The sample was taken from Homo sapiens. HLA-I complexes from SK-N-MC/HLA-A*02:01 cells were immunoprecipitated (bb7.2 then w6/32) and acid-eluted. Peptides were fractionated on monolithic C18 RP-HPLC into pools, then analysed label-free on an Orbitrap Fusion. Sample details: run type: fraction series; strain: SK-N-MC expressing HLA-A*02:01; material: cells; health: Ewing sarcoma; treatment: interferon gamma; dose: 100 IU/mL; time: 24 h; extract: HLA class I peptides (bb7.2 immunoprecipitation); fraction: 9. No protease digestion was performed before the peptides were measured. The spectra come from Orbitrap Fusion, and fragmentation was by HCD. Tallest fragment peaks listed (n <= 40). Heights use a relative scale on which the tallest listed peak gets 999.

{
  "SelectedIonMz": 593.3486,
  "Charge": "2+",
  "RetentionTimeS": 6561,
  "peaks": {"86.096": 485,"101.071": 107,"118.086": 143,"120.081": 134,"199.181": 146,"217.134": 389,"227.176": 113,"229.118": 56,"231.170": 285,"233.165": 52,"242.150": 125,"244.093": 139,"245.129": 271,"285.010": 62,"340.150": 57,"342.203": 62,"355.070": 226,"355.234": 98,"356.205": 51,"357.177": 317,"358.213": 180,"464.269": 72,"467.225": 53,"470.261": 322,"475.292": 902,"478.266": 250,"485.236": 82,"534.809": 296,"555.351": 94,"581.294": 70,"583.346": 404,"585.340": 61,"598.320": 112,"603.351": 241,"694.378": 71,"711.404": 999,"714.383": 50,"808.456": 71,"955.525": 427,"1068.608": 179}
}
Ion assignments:
* 118.086 = y1
* 231.170 = y2
* 475.292 = y4
* 603.351 = y5
* 227.176 = b2
* 355.234 = b3
* 470.261 = b4
* 583.346 = b5
* 711.404 = b6
* 808.456 = b7
* 955.525 = b8
* 1068.608 = b9
* 694.378 = b6-NH3
* 199.181 = a2
* 555.351 = a5
* 217.134 = internal PF-CO
* 229.118 = internal DL
* 242.150 = internal LQ
* 244.093 = internal QD
* 245.129 = internal PF
* 357.177 = internal LQD
* 358.213 = internal PFL
* 485.236 = internal QDLQ
* 86.096 = L/I immonium
* 101.071 = Q immonium
* 120.081 = F immonium
Rank 1: ILQDLQPFLV
Reliability: almost certain, 99%
Elemental formula: C57H92N12O15 | Theoretical neutral mass: 1184.6805 Da | Error: +1.8 ppm | Matched intensity: 82% | Bond coverage: 8 of 9 | Source protein: Bifunctional 3'-5' exonuclease/ATP-dependent helicase WRN (WRN, Q14191) | Taxon: Homo sapiens | Order not fixed by the main ion series: none